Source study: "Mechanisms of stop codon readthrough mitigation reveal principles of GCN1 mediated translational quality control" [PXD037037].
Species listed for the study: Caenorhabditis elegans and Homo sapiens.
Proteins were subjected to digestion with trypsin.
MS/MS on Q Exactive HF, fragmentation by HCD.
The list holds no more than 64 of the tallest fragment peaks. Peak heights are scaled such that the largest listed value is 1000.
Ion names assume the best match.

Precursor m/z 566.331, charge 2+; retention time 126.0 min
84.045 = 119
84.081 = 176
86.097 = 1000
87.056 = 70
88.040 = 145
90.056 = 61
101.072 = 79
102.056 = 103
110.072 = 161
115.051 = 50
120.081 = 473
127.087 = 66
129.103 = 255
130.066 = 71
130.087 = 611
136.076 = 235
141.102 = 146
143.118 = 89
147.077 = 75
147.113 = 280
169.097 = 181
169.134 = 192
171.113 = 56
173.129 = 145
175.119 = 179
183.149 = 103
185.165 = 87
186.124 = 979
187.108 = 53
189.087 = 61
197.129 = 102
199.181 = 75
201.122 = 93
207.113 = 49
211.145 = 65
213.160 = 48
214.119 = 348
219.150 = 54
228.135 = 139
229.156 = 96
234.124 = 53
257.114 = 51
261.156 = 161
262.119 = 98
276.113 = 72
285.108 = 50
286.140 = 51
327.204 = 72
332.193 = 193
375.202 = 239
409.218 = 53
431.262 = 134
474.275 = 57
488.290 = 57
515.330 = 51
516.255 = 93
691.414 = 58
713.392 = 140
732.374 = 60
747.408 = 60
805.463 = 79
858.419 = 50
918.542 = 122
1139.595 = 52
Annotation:
* 84.081 = imm K-NH3
* 86.097 = imm L/I
* 87.056 = a1
* 120.081 = imm F
* 129.103 = y1-H2O
* 130.087 = y1-NH3
* 143.118 = int. VA-CO
* 147.113 = y1
* 171.113 = int. VA
* 185.165 = int. VI-CO
* 186.124 = a2
* 213.160 = int. VI
* 214.119 = b2
* 228.135 = int. IN
* 234.124 = int. NF-CO
* 261.156 = y2
* 262.119 = int. NF
* 327.204 = b3
* 332.193 = y3
* 375.202 = int. INF
* 431.262 = y4
* 474.275 = int. VINF
* 488.290 = int. INFL
* 691.414 = y6
* 805.463 = y7
* 918.542 = y8
Best match: NVINFLVANK
Confidence: firm, 99%
PTMs: none
Elemental formula: C52H86N14O14
Theoretical neutral mass: 1130.6448 Da
Backbone bonds with an ion: 7 of 9
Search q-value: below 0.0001
Species: Caenorhabditis elegans
Neutral mass: 1130.647 Da